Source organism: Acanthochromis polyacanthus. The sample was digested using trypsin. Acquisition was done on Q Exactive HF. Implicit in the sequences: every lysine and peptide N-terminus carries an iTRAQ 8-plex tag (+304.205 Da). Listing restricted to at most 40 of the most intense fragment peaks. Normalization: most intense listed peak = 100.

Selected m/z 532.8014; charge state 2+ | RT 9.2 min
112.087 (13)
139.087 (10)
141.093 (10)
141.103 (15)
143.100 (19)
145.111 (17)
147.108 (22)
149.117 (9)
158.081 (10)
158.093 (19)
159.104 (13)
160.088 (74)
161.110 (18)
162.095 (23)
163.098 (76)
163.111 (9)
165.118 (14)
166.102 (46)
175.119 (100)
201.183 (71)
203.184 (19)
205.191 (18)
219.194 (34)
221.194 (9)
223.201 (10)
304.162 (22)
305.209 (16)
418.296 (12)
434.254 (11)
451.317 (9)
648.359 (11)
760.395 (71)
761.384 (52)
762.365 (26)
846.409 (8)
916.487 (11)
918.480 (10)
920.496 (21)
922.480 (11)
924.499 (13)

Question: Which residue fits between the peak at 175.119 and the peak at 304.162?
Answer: The step is 129.043; glutamate (E) has residue mass 129.043 and matches it.

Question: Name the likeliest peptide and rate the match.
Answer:
1. SANALER - 0.98

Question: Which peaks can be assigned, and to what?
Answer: 112.087 -> imm(R-NH3), 158.093 -> y1-NH3, 175.119 -> y1, 304.162 -> y2, 648.359 -> b4

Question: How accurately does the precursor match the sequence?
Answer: Taking 532.8037 as the calculated m/z, the error equals -4.3 ppm.

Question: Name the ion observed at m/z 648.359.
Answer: The identity of the m/z 648.359 peak is b4: the first 4 residues (SANA), charge 1+.

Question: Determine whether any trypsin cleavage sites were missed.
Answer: No site was missed.

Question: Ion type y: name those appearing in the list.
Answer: y1 and y2.